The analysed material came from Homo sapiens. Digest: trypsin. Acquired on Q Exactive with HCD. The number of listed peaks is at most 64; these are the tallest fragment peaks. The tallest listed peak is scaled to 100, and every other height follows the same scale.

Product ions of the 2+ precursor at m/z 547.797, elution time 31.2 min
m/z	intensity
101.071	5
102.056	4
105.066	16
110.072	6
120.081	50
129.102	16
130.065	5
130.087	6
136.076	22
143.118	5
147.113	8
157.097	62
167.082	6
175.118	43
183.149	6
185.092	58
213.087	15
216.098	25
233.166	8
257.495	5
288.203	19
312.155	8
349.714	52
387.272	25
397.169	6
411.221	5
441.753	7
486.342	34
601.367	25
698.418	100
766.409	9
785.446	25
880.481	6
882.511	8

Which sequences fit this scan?
(-17.03)-QTPSPDVVLR
Conf.: 99%

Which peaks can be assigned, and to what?
101.071 = Imm-Q, 175.118 = y1, 185.092 = a2, 213.087 = b2, 288.203 = y2, 312.155 = int. PDV, 349.714 = y6²⁺, 387.272 = y3, 397.169 = b4, 411.221 = int. PDVV, 441.753 = y8²⁺, 486.342 = y4, 601.367 = y5, 698.418 = y6, 785.446 = y7, 882.511 = y8

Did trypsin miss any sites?
None.